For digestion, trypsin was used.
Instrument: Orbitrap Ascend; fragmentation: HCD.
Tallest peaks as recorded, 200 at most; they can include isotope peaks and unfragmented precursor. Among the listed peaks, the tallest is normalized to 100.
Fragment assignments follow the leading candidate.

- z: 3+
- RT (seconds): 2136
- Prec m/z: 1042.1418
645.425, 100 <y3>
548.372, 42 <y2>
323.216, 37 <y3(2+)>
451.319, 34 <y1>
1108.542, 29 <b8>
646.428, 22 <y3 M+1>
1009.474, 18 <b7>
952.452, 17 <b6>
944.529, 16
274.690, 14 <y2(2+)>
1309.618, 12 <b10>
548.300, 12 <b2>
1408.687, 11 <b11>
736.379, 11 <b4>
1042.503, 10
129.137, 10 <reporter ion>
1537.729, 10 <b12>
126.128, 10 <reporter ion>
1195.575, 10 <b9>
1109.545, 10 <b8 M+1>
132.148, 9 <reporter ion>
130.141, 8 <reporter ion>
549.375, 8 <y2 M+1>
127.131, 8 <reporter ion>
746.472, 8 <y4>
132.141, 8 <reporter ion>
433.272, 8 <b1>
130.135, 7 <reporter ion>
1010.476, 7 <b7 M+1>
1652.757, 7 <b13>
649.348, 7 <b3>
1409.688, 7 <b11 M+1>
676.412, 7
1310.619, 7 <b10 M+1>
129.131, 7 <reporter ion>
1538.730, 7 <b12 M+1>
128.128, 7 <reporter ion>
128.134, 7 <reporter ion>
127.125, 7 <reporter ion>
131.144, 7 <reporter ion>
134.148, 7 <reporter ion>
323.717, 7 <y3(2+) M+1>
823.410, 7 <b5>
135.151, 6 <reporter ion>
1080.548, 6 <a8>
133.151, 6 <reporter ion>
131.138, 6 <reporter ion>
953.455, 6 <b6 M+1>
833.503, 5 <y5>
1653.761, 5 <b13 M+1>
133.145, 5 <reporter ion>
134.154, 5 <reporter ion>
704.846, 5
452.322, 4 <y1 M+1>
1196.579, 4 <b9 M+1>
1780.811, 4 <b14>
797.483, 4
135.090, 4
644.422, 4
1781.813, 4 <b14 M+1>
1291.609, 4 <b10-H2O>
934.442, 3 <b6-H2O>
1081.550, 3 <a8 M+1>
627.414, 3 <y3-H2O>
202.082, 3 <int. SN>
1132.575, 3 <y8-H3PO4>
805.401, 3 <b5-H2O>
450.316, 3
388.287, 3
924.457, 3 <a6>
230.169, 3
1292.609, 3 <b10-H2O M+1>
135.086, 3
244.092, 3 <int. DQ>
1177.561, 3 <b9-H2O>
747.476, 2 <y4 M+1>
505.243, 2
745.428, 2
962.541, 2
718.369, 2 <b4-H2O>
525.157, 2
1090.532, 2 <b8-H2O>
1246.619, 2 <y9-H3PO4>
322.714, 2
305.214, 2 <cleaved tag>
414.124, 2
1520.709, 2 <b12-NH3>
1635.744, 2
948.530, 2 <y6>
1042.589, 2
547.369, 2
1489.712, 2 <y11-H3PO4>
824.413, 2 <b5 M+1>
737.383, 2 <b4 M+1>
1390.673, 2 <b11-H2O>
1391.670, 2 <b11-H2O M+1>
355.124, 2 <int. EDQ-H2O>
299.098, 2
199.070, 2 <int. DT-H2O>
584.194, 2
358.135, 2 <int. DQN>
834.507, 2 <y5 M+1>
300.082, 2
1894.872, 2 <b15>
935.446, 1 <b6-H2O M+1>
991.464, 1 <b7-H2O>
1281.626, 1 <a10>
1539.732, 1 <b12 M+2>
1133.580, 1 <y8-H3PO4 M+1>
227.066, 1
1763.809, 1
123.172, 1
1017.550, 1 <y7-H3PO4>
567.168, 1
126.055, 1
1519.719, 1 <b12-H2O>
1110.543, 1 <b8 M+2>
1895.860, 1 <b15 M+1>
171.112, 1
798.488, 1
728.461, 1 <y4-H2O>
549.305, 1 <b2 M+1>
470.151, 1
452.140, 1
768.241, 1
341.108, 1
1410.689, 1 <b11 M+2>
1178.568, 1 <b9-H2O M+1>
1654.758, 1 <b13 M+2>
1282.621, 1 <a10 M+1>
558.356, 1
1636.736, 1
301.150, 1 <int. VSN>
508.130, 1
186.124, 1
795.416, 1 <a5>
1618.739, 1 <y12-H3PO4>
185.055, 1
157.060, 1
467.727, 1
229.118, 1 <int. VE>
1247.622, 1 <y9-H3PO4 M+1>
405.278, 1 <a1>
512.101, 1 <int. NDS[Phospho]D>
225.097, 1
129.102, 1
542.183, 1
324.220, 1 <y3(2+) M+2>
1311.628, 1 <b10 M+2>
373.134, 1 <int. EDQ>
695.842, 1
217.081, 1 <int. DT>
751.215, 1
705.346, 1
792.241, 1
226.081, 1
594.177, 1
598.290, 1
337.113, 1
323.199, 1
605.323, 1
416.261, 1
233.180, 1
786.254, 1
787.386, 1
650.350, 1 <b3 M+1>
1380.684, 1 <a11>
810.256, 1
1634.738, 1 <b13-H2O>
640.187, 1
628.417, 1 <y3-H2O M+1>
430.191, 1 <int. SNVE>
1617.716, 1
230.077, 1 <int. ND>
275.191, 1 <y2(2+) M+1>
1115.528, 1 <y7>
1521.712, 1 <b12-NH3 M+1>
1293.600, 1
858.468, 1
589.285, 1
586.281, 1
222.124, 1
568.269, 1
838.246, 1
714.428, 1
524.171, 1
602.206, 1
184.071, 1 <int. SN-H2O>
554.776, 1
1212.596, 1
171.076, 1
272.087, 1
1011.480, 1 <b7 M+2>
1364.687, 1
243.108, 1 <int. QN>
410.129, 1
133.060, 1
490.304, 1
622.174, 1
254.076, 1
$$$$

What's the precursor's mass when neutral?
First m/z − 1.00728, then × 3: 3123.404 Da.

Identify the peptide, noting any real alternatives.
[TMTpro]-QDTSSEGVSNVEDQNDS[Phospho]DSTPPK[TMTpro]
Posterior probability: 99%
Lower-ranked matches: none in contention

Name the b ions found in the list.
b1, b2, b3, b4, b5, b6, b7, b8, b9, b10, b11, b12, b13, b14 and b15.

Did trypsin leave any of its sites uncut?
No.

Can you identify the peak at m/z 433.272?
At m/z 433.272: b1, corresponding to the first residue (Q), charge 1+.

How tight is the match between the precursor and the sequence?
Error in ppm: +0.7 (calculated m/z 1042.1411).